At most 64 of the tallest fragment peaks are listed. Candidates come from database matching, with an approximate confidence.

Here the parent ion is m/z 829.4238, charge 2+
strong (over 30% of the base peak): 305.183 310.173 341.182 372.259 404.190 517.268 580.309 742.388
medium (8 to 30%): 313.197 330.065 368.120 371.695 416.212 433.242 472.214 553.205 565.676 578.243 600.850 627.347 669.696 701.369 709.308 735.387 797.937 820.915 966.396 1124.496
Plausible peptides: {"FEEM[+15.9949]RKAGIFQSAK": "probable"}
PTMs: oxidation on M4 | Molecular formula: C73H116N20O22S | Mass error: +2.2 ppm | Intensity explained: 28% | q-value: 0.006 | Protein match: Annexin (Annexin A4, A0A5N4D6Z5) | Order not shown by the fragments: F1-M4, K6-I9, S12-K14
Fragment annotation: y3 = 305.183, y4 = 433.242, y5 = 580.309, b4 = 553.205, b5 = 709.308, y4-NH3 = 416.212, precursor-NH3 2+ = 820.915

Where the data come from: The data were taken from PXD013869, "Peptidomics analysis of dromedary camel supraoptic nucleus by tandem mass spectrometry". The biological material was derived from Camelus dromedarius. Recorded for this sample: run type: fraction series; material: supraoptic nucleus; setting: winter; extract: aqueous 2,5-dihydroxybenzoic acid extract, C18 HPLC fraction. Digestion: none; peptides measured without protease treatment. The data come from impact HD.